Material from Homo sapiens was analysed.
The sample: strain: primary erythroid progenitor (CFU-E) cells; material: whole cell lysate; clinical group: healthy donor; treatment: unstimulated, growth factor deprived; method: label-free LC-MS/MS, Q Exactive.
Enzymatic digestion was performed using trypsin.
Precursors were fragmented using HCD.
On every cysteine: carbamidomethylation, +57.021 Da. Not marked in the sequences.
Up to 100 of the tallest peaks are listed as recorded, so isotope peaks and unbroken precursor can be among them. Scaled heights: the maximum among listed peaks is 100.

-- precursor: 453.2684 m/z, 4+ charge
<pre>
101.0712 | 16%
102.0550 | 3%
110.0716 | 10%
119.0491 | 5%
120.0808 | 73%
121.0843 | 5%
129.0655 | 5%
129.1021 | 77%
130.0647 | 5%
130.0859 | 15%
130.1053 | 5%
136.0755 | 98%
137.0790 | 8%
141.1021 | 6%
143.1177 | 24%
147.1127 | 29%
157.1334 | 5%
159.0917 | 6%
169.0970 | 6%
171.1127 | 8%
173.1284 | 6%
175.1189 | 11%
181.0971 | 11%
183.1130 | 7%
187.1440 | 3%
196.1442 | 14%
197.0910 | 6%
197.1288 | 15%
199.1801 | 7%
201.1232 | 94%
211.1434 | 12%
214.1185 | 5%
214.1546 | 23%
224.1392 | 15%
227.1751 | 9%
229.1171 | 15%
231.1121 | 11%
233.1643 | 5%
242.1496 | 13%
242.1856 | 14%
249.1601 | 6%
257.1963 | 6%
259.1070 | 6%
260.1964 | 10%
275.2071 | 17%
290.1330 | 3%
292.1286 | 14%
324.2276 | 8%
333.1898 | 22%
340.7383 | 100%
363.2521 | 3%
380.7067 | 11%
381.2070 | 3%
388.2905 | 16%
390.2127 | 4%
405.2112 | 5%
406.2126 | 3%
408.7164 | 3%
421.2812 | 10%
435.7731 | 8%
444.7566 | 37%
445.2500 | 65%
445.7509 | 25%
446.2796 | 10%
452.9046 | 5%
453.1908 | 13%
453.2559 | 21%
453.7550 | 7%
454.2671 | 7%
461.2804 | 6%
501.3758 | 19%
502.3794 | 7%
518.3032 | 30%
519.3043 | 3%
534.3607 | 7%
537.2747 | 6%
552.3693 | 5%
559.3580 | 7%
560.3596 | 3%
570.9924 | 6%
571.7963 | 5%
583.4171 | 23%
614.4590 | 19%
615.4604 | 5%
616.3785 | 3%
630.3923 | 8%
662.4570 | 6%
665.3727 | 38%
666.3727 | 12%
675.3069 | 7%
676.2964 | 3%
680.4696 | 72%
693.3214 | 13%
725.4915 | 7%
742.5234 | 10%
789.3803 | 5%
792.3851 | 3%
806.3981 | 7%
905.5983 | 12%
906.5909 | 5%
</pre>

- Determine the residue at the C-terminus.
  Residue: lysine (K).

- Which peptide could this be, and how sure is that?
  VNSKFDTIYQILLKK
P(correct): 99%

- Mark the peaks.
  136.0755 imm Y | 129.1021 y(1)-H2O+ | 120.0808 imm F | 147.1127 y(1)+ | 614.4590 y(5)+ | 501.3758 y(4)+ | 275.2071 y(2)+ | 101.0712 imm Q | 388.2905 y(3)+ | 130.0859 y(1)-NH3+ | 742.5234 y(6)+ | 137.0790 imm Y 13C | 725.4915 y(6)-NH3+ | 502.3794 y(4)+ 13C | 257.1963 y(2)-H2O+ | 570.9924 y(14)+++ | 461.2804 y(11)+++ | 197.0910 b(2)-NH3+ | 121.0843 imm F 13C | 130.1053 y(1)-H2O+ 13C | 405.2112 IYQ internal | 214.1185 b(2)+ | 615.4604 y(5)+ 13C | 363.2521 y(6)-NH3++ | 406.2126 IYQ internal 13C | 792.3851 b(7)+

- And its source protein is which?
  E3 ubiquitin/ISG15 ligase TRIM25 (TRIM25, Q14258), residues 270 to 284.